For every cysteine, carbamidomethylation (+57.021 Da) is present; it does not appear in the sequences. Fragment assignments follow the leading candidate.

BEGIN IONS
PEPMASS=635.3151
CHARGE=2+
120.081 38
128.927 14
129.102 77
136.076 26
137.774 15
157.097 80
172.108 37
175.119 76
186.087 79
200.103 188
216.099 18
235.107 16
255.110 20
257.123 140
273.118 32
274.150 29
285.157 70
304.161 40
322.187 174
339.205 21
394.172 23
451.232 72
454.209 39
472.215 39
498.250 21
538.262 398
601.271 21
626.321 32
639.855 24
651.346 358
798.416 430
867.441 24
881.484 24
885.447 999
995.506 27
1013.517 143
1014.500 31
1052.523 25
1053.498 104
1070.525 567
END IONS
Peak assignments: 175.119 y1; 322.187 y2; 451.232 y3; 538.262 y4; 651.346 y5; 798.416 y6; 885.447 y7; 1070.525 y9; 200.103 b2; 257.123 b3; 472.215 b5; 867.441 y7-18; 498.250 y8-18(2+); 1052.523 y9-18; 1053.498 y9-17; 454.209 b5-18; 601.271 b6-18; 172.108 a2; 129.102 int(VG-28); 157.097 int(VG); 186.087 int(GQ); 216.099 int(QS); 235.107 int(SF); 255.110 int(GQS-18); 273.118 int(GQS); 285.157 int(VGQ); 120.081 immonium F
Shortlist:
1) [Carbamyl]-GVGQSFLSEFR | leaning, 80%

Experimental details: The study covers Spodoptera frugiperda and Trichoplusia ni. Sample details: strain: High Five; material: cells; extract: tryptic peptides, high pH reversed-phase prefractionated; method: MaxQuant Andromeda peak list, HCD FTMS. The protease used was trypsin. Peaks come from MaxQuant's processed lists, in which most multiply charged fragments are given as 1+.